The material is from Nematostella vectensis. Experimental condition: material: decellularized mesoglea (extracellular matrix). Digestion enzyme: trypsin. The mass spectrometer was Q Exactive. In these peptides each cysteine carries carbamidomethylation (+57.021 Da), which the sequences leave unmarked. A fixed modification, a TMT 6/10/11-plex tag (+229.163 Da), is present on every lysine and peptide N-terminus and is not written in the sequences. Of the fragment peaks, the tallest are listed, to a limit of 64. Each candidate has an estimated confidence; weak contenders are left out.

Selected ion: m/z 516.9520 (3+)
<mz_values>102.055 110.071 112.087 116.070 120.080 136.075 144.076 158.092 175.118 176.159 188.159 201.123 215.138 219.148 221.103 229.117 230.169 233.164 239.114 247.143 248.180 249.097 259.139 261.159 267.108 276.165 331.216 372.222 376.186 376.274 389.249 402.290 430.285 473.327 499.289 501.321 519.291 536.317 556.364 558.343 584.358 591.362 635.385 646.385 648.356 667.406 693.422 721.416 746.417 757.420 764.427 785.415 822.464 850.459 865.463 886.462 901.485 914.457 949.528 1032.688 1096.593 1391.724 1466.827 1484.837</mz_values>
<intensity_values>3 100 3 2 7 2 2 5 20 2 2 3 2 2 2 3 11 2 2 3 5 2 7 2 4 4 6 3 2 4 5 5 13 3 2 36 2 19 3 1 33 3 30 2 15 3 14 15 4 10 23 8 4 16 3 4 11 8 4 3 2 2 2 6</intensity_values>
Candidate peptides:
1. TVAM[Oxidation]HEVFLTR 99%
Modifications: oxidation on M4 | Precursor error: +0.6 ppm | Protein match: Sorting nexin (NEMVEDRAFT_v1g161158, A7RP73) | Species: Nematostella vectensis | Precursor neutral mass: 1547.834 Da | Stretches of unproven order: none
Assigned peaks: 110.07 is imm. H | 501.32 is b3 | 584.36 is b4-CH4SO | 635.39 is y5 | 764.43 is y6 | 175.12 is y1 | 536.32 is y4 | 850.46 is b6-CH4SO | 721.42 is b5-CH4SO | 648.36 is b4 | 430.29 is b2 | 901.49 is y7 | 230.17 is tag ion | 757.42 is a5 | 785.42 is b5 | 914.46 is b6 | 259.14 is y2-NH3 | 120.08 is imm. F | 331.22 is b1 | 158.09 is y1-NH3 | 402.29 is a2 | 389.25 is y3 | 746.42 is y6-H2O | 267.11 is internal HE | 949.53 is b7-CH4SO | 276.17 is y2 | 886.46 is a6 | 372.22 is y3-NH3 | 102.06 is imm. E | 247.14 is internal VF | 229.12 is internal EV | 473.33 is a3 | 201.12 is internal EV-CO | 112.09 is imm. R-NH3 | 519.29 is y4-NH3 | 215.14 is internal LT | 376.19 is internal EVF | 249.10 is internal HE-H2O | 239.11 is internal HE-CO | 233.16 is internal FL-CO | 1096.59 is b8-CH4SO | 219.15 is internal VF-CO | 261.16 is internal FL